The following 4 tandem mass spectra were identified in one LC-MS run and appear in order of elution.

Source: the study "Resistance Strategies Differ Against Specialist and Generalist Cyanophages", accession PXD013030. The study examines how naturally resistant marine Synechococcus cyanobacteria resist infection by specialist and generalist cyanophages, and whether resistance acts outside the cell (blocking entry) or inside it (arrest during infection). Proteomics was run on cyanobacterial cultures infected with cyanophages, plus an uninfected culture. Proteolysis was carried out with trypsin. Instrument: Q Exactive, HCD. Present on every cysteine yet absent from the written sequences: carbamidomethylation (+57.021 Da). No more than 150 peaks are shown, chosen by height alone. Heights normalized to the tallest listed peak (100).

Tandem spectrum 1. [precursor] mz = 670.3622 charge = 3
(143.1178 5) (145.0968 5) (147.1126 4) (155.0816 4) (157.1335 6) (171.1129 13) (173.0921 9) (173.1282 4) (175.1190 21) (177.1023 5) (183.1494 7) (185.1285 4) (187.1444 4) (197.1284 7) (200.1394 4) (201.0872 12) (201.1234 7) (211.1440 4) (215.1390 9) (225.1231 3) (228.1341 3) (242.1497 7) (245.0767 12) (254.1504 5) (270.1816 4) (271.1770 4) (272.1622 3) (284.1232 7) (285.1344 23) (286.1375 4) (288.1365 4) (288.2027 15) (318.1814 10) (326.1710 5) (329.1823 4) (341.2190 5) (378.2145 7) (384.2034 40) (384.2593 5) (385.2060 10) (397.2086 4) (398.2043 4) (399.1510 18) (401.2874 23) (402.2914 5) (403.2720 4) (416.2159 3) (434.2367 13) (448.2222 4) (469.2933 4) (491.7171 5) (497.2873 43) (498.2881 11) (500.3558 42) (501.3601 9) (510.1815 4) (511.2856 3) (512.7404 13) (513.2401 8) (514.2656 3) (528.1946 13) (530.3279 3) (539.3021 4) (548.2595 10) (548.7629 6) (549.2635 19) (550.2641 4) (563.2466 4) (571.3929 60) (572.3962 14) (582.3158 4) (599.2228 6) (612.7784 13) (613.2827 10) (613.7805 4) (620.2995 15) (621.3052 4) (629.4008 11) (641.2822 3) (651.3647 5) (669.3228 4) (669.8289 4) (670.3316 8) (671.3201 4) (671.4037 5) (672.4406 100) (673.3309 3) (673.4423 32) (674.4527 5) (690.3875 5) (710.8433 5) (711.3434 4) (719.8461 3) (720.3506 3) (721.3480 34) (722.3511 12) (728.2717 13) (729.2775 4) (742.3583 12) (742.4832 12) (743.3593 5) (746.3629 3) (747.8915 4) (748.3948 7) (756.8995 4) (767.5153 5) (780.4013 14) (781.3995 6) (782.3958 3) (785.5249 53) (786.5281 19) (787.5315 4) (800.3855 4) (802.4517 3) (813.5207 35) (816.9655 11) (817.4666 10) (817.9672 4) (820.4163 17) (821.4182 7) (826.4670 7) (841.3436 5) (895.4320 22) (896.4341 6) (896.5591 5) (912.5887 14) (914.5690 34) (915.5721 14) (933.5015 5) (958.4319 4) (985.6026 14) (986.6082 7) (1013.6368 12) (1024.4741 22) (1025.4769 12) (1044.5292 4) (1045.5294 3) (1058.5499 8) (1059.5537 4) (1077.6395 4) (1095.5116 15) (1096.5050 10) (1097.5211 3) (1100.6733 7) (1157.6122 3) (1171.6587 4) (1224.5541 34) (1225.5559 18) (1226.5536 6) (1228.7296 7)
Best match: FHVLPGEDEAELTAVLLR
Assignment confidence: 0.99
Alternatives: nothing close
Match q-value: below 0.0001
Annotation: 143.1178 -> internal-AV-28 | 145.0968 -> internal-TA-28 | 155.0816 -> internal-PG | 171.1129 -> internal-AV | 173.0921 -> internal-TA | 175.1190 -> y1 | 183.1494 -> internal-LP-28 | 187.1444 -> internal-LT-28 | 197.1284 -> internal-LT-18 | 201.0872 -> internal-EA | 211.1440 -> internal-LP | 215.1390 -> internal-LT | 245.0767 -> internal-ED | 254.1504 -> internal-TAV-18 | 271.1770 -> y2-17 | 272.1622 -> internal-TAV | 284.1232 -> internal-PGE | 285.1344 -> b2 | 286.1375 -> b2 13C | 288.2027 -> y2 | 384.2034 -> b3 | 384.2593 -> y3-17 | 385.2060 -> b3 13C | 397.2086 -> internal-LPGE | 399.1510 -> internal-PGED | 401.2874 -> y3 | 402.2914 -> y3 13C | 448.2222 -> b8^2+ | 469.2933 -> a4 | 497.2873 -> b4 | 498.2881 -> b4 13C | 500.3558 -> y4 | 501.3601 -> y4 13C | 512.7404 -> b9^2+ | 513.2401 -> b9^2+ 13C | 528.1946 -> internal-PGEDE | 548.2595 -> b10^2+ | 548.7629 -> b10^2+ 13C | 571.3929 -> y5 | 572.3962 -> y5 13C | 612.7784 -> b11^2+ | 613.2827 -> b11^2+ 13C | 613.7805 -> b11^2+ 13C2 | 651.3647 -> b6 | 672.4406 -> y6 | 673.4423 -> y6 13C | 710.8433 -> b13-18^2+ | 711.3434 -> b13-18^2+ 13C | 719.8461 -> b13^2+ | 720.3506 -> b13^2+ 13C | 746.3629 -> b14-18^2+ | 747.8915 -> y14-18^2+ | 748.3948 -> y14-18^2+ 13C | 756.8995 -> y14^2+ | 767.5153 -> y7-18 | 780.4013 -> b7 | 781.3995 -> b7 13C | 782.3958 -> b7 13C2 | 785.5249 -> y7 | 786.5281 -> y7 13C | 787.5315 -> y7 13C2 | 895.4320 -> b8 | 896.4341 -> b8 13C | 896.5591 -> y8-18 | 914.5690 -> y8 | 915.5721 -> y8 13C | 985.6026 -> y9 | 986.6082 -> y9 13C | 1024.4741 -> b9 | 1025.4769 -> b9 13C | 1095.5116 -> b10 | 1224.5541 -> b11 | 1225.5559 -> b11 13C | 1226.5536 -> b11 13C2

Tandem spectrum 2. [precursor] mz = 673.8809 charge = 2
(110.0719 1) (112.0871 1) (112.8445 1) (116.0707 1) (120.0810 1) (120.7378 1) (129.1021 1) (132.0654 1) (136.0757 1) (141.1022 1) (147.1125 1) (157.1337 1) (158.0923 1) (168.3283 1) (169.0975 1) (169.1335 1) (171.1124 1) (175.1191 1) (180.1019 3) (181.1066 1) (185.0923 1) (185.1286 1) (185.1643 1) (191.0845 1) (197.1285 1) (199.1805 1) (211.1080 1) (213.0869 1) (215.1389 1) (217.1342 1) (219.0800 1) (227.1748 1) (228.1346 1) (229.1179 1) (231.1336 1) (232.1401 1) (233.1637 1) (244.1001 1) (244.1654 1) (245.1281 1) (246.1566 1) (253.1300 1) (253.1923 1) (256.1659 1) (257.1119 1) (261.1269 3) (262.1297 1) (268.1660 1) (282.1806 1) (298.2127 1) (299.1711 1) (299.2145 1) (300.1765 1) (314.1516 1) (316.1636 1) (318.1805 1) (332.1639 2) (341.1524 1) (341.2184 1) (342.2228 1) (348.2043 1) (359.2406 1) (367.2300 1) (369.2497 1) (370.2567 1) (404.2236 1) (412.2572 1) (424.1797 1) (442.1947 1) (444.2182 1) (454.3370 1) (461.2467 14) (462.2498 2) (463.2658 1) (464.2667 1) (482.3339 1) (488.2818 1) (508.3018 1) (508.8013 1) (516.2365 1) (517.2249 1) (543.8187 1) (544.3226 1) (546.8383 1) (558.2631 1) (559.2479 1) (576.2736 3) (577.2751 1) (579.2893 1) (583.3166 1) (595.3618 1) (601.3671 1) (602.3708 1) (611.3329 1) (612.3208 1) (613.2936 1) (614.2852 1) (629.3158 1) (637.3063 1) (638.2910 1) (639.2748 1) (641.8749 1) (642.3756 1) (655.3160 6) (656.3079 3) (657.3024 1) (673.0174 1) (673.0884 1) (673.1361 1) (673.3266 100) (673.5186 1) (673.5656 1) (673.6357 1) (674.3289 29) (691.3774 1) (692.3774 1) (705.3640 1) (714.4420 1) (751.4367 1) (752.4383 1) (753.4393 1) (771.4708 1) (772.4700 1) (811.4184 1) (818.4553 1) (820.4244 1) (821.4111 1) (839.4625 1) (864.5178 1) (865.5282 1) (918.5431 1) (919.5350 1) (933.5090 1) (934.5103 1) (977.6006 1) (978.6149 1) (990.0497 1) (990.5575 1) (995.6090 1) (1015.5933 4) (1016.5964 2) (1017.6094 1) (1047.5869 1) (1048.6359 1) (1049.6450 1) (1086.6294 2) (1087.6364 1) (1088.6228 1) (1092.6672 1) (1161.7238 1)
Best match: LM(+15.99)APFGILEIAR
Assignment confidence: 0.99
Alternatives: nothing close
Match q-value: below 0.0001
Annotation: 112.0871 -> imm(R-17) | 120.0810 -> imm(F) | 158.0923 -> y1-17 | 175.1191 -> y1 | 197.1285 -> b2-64 | 246.1566 -> y2 | 261.1269 -> b2 | 262.1297 -> b2 13C | 268.1660 -> b3-64 | 314.1516 -> b3-18 | 316.1636 -> internal-APF | 318.1805 -> internal-FGI | 332.1639 -> b3 | 359.2406 -> y3 | 488.2818 -> y4 | 508.3018 -> y9^2+ | 508.8013 -> y9^2+ 13C | 543.8187 -> y10^2+ | 544.3226 -> y10^2+ 13C | 601.3671 -> y5 | 602.3708 -> y5 13C | 641.8749 -> p-64^2+ | 642.3756 -> p-64^2+ 13C | 771.4708 -> y7 | 772.4700 -> y7 13C | 918.5431 -> y8 | 1015.5933 -> y9 | 1016.5964 -> y9 13C | 1086.6294 -> y10 | 1087.6364 -> y10 13C

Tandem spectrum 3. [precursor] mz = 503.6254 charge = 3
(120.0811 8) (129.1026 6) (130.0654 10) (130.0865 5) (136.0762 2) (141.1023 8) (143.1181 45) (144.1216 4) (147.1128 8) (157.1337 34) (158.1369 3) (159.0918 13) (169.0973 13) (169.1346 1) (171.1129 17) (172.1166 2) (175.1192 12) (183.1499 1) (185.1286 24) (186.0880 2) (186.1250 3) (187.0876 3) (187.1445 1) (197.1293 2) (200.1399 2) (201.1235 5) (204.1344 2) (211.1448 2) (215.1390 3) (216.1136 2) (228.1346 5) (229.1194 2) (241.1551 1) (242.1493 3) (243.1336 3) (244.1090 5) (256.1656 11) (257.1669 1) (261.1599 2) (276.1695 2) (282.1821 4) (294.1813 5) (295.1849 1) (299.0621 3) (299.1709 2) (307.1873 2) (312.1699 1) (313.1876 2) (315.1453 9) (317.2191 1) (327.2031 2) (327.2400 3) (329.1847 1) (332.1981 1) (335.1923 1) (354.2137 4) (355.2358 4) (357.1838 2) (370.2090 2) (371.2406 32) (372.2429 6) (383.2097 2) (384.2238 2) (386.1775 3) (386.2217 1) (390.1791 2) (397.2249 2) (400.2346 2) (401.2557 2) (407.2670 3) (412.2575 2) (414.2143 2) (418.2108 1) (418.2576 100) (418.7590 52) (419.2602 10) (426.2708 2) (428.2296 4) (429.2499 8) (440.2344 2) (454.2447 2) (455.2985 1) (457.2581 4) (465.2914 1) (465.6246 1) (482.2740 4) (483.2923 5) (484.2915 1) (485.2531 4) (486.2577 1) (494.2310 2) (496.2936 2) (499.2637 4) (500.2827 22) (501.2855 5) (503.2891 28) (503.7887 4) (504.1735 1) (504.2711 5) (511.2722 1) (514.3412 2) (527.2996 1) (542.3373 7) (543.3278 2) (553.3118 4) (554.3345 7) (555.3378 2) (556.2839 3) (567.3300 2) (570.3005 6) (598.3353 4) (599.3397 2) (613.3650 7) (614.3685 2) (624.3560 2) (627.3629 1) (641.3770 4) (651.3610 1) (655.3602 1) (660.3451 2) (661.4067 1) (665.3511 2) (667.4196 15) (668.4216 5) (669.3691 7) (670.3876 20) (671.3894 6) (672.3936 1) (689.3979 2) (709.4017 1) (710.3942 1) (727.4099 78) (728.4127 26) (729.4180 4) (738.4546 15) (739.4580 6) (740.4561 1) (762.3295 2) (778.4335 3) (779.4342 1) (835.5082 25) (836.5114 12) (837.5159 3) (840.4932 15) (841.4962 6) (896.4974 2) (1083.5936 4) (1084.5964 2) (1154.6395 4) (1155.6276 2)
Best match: ALAVAGWLGGLEPVR
Assignment confidence: 0.99
Alternatives: nothing close
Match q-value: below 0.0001
Annotation: 143.1181 -> internal-AV-28 | 144.1216 -> internal-AV-28 13C | 157.1337 -> a2 | 158.1369 -> a2 13C | 159.0918 -> imm(W) | 169.1346 -> internal-PV-28 | 171.1129 -> internal-AV | 172.1166 -> internal-AV 13C | 175.1192 -> y1 | 185.1286 -> b2 | 186.1250 -> y3^2+ | 197.1293 -> internal-PV | 215.1390 -> internal-LE-28 | 216.1136 -> internal-GW-28 | 228.1346 -> internal-VAG | 242.1493 -> internal-AVA | 243.1336 -> internal-LE | 244.1090 -> internal-GW | 256.1656 -> b3 | 257.1669 -> b3 13C | 299.1709 -> internal-AVAG | 307.1873 -> y5^2+ | 315.1453 -> internal-AGW | 327.2400 -> a4 | 354.2137 -> y3-17 | 355.2358 -> b4 | 371.2406 -> y3 | 372.2429 -> y3 13C | 414.2143 -> internal-VAGW | 426.2708 -> b5 | 428.2296 -> internal-AGWL | 455.2985 -> a6 | 482.2740 -> y4-18 | 483.2923 -> b6 | 484.2915 -> b6 13C | 500.2827 -> y4 | 501.2855 -> y4 13C | 613.3650 -> y5 | 614.3685 -> y5 13C | 641.3770 -> a7 | 651.3610 -> b7-18 | 669.3691 -> b7 | 670.3876 -> y6 | 671.3894 -> y6 13C | 672.3936 -> y6 13C2 | 709.4017 -> y7-18 | 727.4099 -> y7 | 728.4127 -> y7 13C | 729.4180 -> y7 13C2 | 840.4932 -> y8 | 841.4962 -> y8 13C | 896.4974 -> b10 | 1083.5936 -> y10 | 1084.5964 -> y10 13C | 1154.6395 -> y11

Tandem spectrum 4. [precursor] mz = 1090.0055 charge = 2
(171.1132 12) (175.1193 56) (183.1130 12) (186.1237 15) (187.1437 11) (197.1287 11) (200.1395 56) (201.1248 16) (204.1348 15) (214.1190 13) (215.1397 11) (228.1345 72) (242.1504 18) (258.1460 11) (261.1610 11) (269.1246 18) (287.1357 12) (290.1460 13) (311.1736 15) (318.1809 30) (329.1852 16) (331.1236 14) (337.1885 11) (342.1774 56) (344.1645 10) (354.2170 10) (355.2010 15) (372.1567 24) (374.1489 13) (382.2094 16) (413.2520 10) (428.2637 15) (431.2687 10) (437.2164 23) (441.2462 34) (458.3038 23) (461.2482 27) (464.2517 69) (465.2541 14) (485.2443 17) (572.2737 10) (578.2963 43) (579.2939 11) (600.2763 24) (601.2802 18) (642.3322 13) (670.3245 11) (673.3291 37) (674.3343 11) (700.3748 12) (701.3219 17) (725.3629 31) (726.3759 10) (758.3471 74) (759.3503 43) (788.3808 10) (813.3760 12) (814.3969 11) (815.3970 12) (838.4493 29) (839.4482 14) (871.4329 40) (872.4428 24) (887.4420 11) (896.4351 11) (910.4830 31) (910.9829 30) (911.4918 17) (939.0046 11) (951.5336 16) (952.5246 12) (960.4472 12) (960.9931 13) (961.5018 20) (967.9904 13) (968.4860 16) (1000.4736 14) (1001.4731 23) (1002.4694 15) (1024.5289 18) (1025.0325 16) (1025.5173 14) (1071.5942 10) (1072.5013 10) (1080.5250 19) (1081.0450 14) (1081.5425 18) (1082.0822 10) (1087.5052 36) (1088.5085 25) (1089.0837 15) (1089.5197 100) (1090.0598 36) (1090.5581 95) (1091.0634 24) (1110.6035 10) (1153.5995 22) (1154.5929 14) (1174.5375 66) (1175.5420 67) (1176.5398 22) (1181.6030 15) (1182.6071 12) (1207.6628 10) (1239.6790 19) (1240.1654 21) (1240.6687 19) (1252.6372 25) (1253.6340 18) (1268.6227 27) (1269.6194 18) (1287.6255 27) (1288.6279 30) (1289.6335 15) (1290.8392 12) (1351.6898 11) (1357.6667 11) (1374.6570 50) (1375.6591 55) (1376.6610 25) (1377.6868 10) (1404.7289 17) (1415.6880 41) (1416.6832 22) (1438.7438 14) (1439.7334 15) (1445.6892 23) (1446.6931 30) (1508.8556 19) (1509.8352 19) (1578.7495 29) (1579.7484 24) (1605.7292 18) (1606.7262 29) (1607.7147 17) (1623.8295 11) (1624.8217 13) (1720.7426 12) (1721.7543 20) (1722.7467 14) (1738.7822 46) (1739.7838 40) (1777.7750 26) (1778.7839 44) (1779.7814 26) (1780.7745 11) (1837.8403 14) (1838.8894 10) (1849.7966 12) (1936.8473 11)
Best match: NINVCYFDSDILFNPYGK
Assignment confidence: 0.90
Alternatives: nothing close
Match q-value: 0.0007
Annotation: 186.1237 -> y2-18 | 200.1395 -> a2 | 204.1348 -> y2 | 228.1345 -> b2 | 342.1774 -> b3 | 374.1489 -> internal-NVC | 413.2520 -> a4 | 441.2462 -> b4 | 464.2517 -> y4 | 465.2541 -> y4 13C | 578.2963 -> y5 | 725.3629 -> y6 | 838.4493 -> y7 | 839.4482 -> y7 13C | 951.5336 -> y8 | 1153.5995 -> y10 | 1154.5929 -> y10 13C | 1268.6227 -> y11 | 1269.6194 -> y11 13C | 1415.6880 -> y12 | 1416.6832 -> y12 13C | 1578.7495 -> y13 | 1579.7484 -> y13 13C | 1721.7543 -> y14-17 | 1722.7467 -> y14-17 13C | 1738.7822 -> y14 | 1739.7838 -> y14 13C | 1837.8403 -> y15